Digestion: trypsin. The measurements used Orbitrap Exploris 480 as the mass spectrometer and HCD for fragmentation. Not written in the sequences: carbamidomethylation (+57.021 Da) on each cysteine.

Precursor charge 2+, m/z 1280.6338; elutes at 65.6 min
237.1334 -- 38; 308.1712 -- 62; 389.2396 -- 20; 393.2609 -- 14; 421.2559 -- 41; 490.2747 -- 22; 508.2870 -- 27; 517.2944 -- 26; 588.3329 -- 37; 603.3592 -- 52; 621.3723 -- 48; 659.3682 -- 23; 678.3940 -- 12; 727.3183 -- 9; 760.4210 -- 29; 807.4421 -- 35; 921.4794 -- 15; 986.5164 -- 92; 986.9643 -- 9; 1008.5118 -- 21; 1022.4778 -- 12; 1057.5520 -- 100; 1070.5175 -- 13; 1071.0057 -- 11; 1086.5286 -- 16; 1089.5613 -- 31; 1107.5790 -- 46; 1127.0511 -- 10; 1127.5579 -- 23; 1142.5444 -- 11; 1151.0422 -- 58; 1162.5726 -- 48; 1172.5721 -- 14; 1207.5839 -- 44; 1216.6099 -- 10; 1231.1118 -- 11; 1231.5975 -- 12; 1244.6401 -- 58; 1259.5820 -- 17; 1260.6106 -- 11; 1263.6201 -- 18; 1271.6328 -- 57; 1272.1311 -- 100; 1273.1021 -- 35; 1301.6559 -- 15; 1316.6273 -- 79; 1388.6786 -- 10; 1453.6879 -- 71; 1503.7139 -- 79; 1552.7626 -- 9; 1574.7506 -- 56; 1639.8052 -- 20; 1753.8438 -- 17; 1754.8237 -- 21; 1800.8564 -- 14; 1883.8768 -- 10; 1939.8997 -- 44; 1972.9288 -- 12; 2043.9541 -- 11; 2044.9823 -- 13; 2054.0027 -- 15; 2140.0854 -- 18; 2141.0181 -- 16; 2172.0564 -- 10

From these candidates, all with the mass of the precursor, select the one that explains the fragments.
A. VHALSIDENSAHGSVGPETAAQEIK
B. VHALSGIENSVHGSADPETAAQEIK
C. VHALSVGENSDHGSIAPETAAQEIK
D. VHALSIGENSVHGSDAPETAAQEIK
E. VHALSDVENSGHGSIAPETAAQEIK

Answer: D (VHALSIGENSVHGSDAPETAAQEIK).

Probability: 99%
Fragment assignments: 237.13 is b2 | 308.17 is b3 | 389.24 is y3 | 393.26 is a4 | 421.26 is b4 | 490.27 is b5-H2O | 508.29 is b5 | 517.29 is y4 | 588.33 is y5 | 603.36 is b6-H2O | 621.37 is b6 | 659.37 is y6 | 678.39 is b7 | 760.42 is y7 | 807.44 is b8 | 921.48 is b9 | 986.52 is y9 | 986.96 is b20++ | 1008.51 is b10 | 1022.48 is b21++ | 1057.55 is y10 | 1070.52 is y21++ | 1086.53 is b22++ | 1089.56 is b11-H2O | 1107.58 is b11 | 1127.05 is y22++ | 1127.56 is y22++ isotope | 1142.54 is b23-NH3++ | 1151.04 is b23++ | 1162.57 is y23++ | 1172.57 is y11 | 1207.58 is b24++ | 1231.11 is y24++ | 1244.64 is b12 | 1271.63 is prec-H2O++ | 1272.13 is prec-NH3++ | 1301.66 is b13 | 1316.63 is y13 | 1388.68 is b14 | 1453.69 is y14 | 1503.71 is b15 | 1552.76 is y15 | 1574.75 is b16 | 1639.81 is y16 | 1753.84 is y17 | 1800.86 is b18 | 1883.88 is b19-H2O | 1939.90 is y19 | 1972.93 is b20 | 2043.95 is b21 | 2172.06 is b22